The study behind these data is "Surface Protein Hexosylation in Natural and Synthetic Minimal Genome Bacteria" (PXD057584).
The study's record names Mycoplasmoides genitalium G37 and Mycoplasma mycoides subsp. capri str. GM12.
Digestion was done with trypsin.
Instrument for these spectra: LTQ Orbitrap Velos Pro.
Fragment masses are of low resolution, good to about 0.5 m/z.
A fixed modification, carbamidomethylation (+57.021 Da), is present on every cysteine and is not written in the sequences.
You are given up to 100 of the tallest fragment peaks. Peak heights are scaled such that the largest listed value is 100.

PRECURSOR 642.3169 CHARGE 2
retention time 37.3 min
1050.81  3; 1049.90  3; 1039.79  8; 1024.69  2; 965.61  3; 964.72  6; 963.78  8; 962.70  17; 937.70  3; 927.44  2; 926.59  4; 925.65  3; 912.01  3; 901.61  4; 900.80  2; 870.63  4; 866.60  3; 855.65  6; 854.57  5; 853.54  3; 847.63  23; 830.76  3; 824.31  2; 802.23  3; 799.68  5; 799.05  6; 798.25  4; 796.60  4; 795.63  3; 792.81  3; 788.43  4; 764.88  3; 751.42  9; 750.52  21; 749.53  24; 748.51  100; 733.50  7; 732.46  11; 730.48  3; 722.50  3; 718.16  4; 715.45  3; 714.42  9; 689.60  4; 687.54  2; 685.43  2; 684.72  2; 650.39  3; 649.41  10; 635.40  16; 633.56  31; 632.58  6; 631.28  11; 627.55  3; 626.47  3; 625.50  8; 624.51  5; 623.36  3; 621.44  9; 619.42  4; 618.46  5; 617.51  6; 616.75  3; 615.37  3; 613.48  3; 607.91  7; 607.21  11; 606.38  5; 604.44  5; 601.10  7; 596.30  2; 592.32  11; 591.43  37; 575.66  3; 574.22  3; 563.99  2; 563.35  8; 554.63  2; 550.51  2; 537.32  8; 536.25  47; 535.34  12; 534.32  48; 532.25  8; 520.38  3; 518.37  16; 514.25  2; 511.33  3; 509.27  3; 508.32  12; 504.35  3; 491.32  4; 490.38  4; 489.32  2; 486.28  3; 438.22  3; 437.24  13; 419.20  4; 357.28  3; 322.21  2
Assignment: TGYDVITPFDR (0.99)
Molecular formula: C58H86N14O19 | Precursor mass error: -0.1 ppm | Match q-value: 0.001 | From protein: Pyruvate dehydrogenase E1 component subunit beta (pdhB, A0AAE2EIP0) | Cleavage: one end was not made by the enzyme | Order not shown by the fragments: T1-G2, D4-V5, P8-R11
Matched peaks:
- 748.51: y6+
- 534.32: y4+
- 536.25: b5+
- 633.56: parent-H2O++
- 749.53: y6+ iso1
- 847.63: y7+ or b8+
- 962.70: y8+
- 518.37: b5-H2O+
- 635.40: y5+
- 437.24: b4+ or y3+
- 535.34: y4+ iso1
- 508.32: a5+
- 732.46: b7-H2O+
- 631.28: b6-H2O+
- 649.41: b6+
- 621.44: a6+
- 963.78: y8+ iso1
- 563.35: y9++
- 537.32: b5+ iso1
- 733.50: b7-H2O+ iso1
- 730.48: y6-H2O+
- 650.39: b6+ iso1
- 322.21: b3+